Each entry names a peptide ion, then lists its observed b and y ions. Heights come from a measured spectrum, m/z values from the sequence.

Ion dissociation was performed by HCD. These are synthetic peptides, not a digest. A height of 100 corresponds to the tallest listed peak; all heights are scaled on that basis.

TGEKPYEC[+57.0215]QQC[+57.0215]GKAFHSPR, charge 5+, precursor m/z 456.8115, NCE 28
[159.0764, 32][b(2)] [175.1190, 7][y(1)] [180.1055, 3][y(3)²⁺] [248.6350, 12][y(4)²⁺] [272.1717, 22][y(2)]
[288.1190, 2][b(3)] [322.1692, 2][y(5)²⁺] [338.6687, 6][b(6)²⁺] [353.8433, 5][y(9)³⁺] [357.6877, 9][y(6)²⁺]
[359.2037, 44][y(3)] [396.5294, 3][y(10)³⁺] [403.1900, 5][b(7)²⁺] [416.2140, 4][b(4)] [421.7352, 5][y(7)²⁺]
[439.2157, 8][y(11)³⁺] [450.2459, 38][y(8)²⁺] [483.2053, 4][b(8)²⁺] [492.5592, 39][y(12)³⁺] [496.2627, 17][y(4)]
[513.2667, 3][b(5)] [530.2613, 67][y(9)²⁺] [535.5734, 6][y(13)³⁺] [589.9279, 4][y(14)³⁺] [594.2905, 30][y(10)²⁺]
[611.2639, 8][b(10)²⁺] [622.2787, 100][y(15)³⁺] [641.2822, 8][b(16)³⁺] [643.3311, 9][y(5)] [658.3198, 12][y(11)²⁺]
[664.9771, 13][y(16)³⁺] [676.3301, 10][b(6)] [714.3682, 14][y(6)] [738.3351, 12][y(12)²⁺] [802.8564, 12][y(13)²⁺]
[805.3727, 8][b(7)] [819.3560, 3][b(14)²⁺] [884.3881, 8][y(14)²⁺]

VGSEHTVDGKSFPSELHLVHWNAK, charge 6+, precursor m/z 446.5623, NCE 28
[147.1128, 35][y(1)] [157.0972, 24][b(2)] [218.1499, 13][y(2)] [219.1152, 9][y(5)³⁺] [259.6397, 15][y(4)²⁺]
[328.1692, 16][y(5)²⁺] [332.1928, 31][y(3)] [335.5190, 25][y(8)³⁺] [373.2137, 45][y(9)³⁺] [377.7034, 11][y(6)²⁺]
[434.2454, 17][y(7)²⁺] [477.5895, 100][y(12)³⁺] [502.7749, 84][y(8)²⁺] [518.2722, 42][y(4)] [559.3169, 35][y(9)²⁺]
[598.3213, 15][y(15)³⁺] [611.2784, 10][b(6)] [623.8382, 21][y(10)²⁺] [640.9865, 12][b(18)³⁺] [655.3311, 28][y(5)]
[655.6708, 23][y(17)³⁺] [667.3542, 46][y(11)²⁺] [671.3253, 12][b(13)²⁺] [715.8806, 82][y(12)²⁺] [754.3995, 25][y(6)]
[867.4835, 11][y(7)]

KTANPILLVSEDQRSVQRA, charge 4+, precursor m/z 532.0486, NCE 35
[208.1186, 1][b(4)²⁺] [230.1499, 1][b(2)] [246.1561, 2][y(2)] [256.6450, 3][b(5)²⁺] [301.1870, 1][b(3)]
[313.1870, 12][b(6)²⁺] [358.7117, 1][y(6)²⁺] [369.7291, 5][b(7)²⁺] [374.2146, 3][y(3)] [415.2299, 57][b(4)]
[422.7410, 65][y(7)²⁺] [426.2711, 1][b(8)²⁺] [473.2831, 1][y(4)] [480.2545, 11][y(8)²⁺] [512.2827, 40][b(5)]
[544.7758, 11][y(9)²⁺] [560.3151, 4][y(5)] [588.2918, 92][y(10)²⁺] [625.3668, 29][b(6)] [637.8260, 91][y(11)²⁺]
[666.3640, 2][y(18)³⁺] [694.3680, 75][y(12)²⁺] [738.4509, 23][b(7)] [750.9101, 100][y(13)²⁺] [844.4748, 1][y(7)]
[851.5349, 8][b(8)]

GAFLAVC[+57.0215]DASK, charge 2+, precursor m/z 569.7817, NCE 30
[129.0659, 3][b(2)] [147.1128, 17][y(1)] [234.1448, 6][y(2)] [276.1343, 55][b(3)] [305.1819, 7][y(3)]
[389.2183, 9][b(4)] [420.2089, 6][y(4)] [460.2554, 9][b(5)] [541.2710, 2][y(10)²⁺] [580.2396, 26][y(5)]
[679.3079, 45][y(6)] [750.3451, 100][y(7)] [863.4291, 36][y(8)] [1010.4976, 5][y(9)]

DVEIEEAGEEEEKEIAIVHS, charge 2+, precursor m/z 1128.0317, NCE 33
[215.1026, 55][b(2)] [243.1088, 75][y(2)] [342.1772, 22][y(3)] [344.1452, 100][b(3)] [455.2613, 9][y(4)]
[457.2293, 21][b(4)] [526.2984, 10][y(5)] [586.2719, 18][b(5)] [639.3824, 6][y(6)] [715.3145, 10][b(6)]
[768.4250, 4][y(7)] [770.8781, 4][y(14)²⁺] [786.3516, 6][b(7)] [808.8441, 4][b(14)²⁺] [843.3730, 4][b(8)]
[896.5200, 4][y(8)] [1154.6052, 6][y(10)] [1283.6478, 4][y(11)] [1469.7118, 12][y(13)]